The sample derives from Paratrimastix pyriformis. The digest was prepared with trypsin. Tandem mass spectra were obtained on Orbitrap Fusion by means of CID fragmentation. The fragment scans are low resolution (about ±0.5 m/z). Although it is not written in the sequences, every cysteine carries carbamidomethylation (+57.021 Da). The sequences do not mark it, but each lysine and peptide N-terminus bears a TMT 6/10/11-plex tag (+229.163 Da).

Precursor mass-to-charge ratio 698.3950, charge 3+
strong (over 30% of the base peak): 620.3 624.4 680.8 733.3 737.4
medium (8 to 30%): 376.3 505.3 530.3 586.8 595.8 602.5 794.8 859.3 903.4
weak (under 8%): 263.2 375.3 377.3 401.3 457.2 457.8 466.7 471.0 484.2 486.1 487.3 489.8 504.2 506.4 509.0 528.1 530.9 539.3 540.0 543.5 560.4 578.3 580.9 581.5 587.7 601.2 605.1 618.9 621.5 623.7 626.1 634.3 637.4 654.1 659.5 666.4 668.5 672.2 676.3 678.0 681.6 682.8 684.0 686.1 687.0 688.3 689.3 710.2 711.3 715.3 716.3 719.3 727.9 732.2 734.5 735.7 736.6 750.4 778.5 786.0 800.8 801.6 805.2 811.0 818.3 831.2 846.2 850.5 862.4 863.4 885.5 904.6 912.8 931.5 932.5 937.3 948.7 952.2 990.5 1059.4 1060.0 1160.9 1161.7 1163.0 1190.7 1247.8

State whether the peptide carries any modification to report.
Modifications to report: none.

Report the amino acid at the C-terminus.
Lysine (K)

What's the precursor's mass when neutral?
The value is 2092.163 Da, the product of (m/z − 1.00728) and 3.

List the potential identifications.
WAFVEQSLGLLDEK
Est. probability: 0.99

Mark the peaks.
y1 = 376.3; y2 = 505.3; y3 = 620.3; y6 = 903.4; b3 = 634.3; b5 = 862.4; b6 = 990.5; b8 = 1190.7; b8++ = 595.8; b9 = 1247.8; b9++ = 624.4; b11++ = 737.4; b12++ = 794.8; b13++ = 859.3; y3-H2O = 602.5; b7-H2O++ = 530.3; b8-H2O++ = 586.8; y10++ or b10++ = 680.8; y4 or b4 = 733.3; y1 iso1 = 377.3; y2 iso1 = 506.4; y3 iso1 = 621.5; b5 iso1 = 863.4

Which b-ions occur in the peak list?
b3, b5, b6, b8, b9, b11, b12 and b13.

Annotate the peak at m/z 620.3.
The signal at m/z 620.3 corresponds to y3, namely the last 3 residues (DEK), charge 1+.